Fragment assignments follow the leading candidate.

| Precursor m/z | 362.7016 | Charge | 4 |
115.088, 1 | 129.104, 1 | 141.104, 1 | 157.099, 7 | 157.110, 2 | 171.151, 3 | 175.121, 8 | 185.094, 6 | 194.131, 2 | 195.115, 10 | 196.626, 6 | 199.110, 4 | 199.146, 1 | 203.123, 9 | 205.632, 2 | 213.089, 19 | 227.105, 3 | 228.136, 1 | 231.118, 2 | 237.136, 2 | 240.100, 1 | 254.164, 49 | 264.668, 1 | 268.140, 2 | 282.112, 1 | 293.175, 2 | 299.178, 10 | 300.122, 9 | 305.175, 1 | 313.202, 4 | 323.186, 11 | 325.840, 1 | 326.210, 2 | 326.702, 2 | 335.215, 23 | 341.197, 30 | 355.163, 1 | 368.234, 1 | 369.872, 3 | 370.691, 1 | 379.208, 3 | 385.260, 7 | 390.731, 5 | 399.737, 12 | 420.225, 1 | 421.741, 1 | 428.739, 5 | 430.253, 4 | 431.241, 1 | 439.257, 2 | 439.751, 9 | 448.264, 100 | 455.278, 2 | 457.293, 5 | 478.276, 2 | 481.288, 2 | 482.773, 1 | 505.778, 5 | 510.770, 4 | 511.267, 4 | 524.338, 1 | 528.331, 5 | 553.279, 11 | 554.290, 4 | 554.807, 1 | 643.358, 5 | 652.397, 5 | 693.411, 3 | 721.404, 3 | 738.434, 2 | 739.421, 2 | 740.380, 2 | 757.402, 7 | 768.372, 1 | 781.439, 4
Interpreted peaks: 175.12 [y1 +R]; 385.26 [y3 +PL]; 335.22 [y5^2 +QR]; 399.74 [y6^2 +E]; 448.26 [y7^2 +P]; 299.18 [y7^3]; 505.78 [y8^2 +D]; 369.87 [y9^3 +P]; 254.16 [b2 +RP]; 341.20 [b3 +S]; 553.28 [b5 +PD]; 157.11 [y1-H2O]; 368.23 [y3-NH3]; 524.34 [y4-NH3]; 652.40 [y5-NH3]; 326.70 [y5-NH3^2]; 781.44 [y6-NH3]; 390.73 [y6-H2O^2]; 439.26 [y7-H2O^2]; 439.75 [y7-NH3^2]; 237.14 [b2-NH3]; 323.19 [b3-H2O]; 268.14 [b5-H2O^2]; 313.20 [a3]; 157.10 [int. PS-CO]; 185.09 [int. PS]; 199.11 [int. PE-CO]; 213.09 [int. PD]; 227.11 [int. PE]; 282.11 [int. SPD-H2O]; 300.12 [int. SPD]; 355.16 [int. PEQ]; 511.27 [int. PEQR]; 721.40 [int. PEQRPL]
First choice: RPSPDPEQRPLR (very high, 99%)
Precursor mass error: +5.6 ppm
Explained intensity: 76%
Protein: Transcription factor ETV6 (ETV6, P41212)
Protein positions: 191-202
Organism: Homo sapiens

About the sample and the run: This sample is of Homo sapiens origin. Ions fragmented via HCD.